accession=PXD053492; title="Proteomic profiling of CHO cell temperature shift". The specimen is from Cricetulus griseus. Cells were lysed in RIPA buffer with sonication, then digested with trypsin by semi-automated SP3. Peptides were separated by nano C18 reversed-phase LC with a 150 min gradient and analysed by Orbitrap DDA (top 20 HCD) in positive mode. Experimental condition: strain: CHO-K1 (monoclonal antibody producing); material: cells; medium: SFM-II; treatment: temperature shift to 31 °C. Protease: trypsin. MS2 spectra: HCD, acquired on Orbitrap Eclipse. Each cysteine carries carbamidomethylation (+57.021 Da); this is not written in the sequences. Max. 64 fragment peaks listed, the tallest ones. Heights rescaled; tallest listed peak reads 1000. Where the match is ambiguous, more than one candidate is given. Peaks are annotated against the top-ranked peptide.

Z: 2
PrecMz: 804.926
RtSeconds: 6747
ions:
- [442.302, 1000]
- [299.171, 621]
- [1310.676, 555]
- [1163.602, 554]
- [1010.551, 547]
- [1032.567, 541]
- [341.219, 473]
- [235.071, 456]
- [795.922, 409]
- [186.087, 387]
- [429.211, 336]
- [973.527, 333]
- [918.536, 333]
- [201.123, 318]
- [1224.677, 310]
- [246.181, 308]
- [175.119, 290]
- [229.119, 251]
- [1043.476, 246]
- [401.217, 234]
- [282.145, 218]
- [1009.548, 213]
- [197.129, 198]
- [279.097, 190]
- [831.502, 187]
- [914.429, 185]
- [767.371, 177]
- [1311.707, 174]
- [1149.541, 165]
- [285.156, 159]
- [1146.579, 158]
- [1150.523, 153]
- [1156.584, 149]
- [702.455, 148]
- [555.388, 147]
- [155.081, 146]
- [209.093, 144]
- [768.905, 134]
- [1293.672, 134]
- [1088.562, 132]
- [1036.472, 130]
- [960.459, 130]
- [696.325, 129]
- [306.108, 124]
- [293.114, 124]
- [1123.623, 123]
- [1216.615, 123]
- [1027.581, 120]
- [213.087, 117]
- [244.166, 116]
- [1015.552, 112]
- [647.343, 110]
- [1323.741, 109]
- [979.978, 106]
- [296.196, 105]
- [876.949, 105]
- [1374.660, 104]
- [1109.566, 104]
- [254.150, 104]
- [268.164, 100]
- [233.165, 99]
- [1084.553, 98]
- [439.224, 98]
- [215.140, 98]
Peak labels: y2 +VK 246.18 | y4 +PV 442.30 | y5 +L 555.39 | y6 +F 702.46 | y7 +E 831.50 | y8 +S 918.54 | y9 +N 1032.57 | y10 +M 1163.60 | y11 +F 1310.68 | b2 +QG 186.09 | b3 +L 299.17 | y9-NH3 1015.55 | y10-NH3 1146.58 | y11-NH3 1293.67 | b3-NH3 282.15 | b4-NH3 429.21 | b10-H2O 1149.54 | b10-NH3 1150.52 | precursor-H2O++ 795.92 | internal PV 197.13 | internal PVV 296.20
Candidate peptides:
1) QGLFMNSEFLPVVK | firm, 99%
Calculated mass: 1607.8382 Da
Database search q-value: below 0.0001
Stretches of unproven order: Q1-G2, P11-V12, V13-K14